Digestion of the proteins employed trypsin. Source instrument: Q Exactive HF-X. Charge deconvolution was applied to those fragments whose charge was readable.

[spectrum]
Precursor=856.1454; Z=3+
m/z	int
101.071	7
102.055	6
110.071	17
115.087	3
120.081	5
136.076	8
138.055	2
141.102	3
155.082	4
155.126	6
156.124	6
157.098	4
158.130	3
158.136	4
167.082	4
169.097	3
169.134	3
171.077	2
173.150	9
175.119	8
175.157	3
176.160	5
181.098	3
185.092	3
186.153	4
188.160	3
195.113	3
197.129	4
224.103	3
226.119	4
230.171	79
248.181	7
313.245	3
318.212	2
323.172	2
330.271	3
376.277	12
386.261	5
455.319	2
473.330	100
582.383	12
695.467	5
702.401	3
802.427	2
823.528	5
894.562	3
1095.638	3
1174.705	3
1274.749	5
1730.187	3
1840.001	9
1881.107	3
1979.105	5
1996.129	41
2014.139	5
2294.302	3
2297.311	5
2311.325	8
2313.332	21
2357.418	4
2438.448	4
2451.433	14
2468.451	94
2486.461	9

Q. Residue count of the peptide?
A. A total of 16 residues.

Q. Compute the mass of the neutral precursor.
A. It comes to 2565.414 Da, via (m/z − 1.00728) × 3.

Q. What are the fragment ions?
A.
101.071 → imm Q
230.171 → cleaved tag
376.277 → y1
455.319 → y2-H2O
473.330 → y2
582.383 → b3-H3PO4
695.467 → b4-H3PO4
702.401 → y4
823.528 → b5-H3PO4
894.562 → b6-H3PO4
1095.638 → b8-H3PO4
1274.749 → y7
1881.107 → b13-H3PO4
1996.129 → b14-H3PO4
2357.418 → y15

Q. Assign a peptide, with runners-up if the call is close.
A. [Acetyl]-S[Phospho]LK[TMT6plex]LQASNVTNK[TMT6plex]NDPK[TMT6plex] (almost certain)

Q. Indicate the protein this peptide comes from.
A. RNA-binding protein Raly (RALY, Q9UKM9), residues 2 to 17.

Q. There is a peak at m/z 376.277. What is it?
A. m/z 376.277 is labelled y1, which refers to the last residue (K), charge 1+.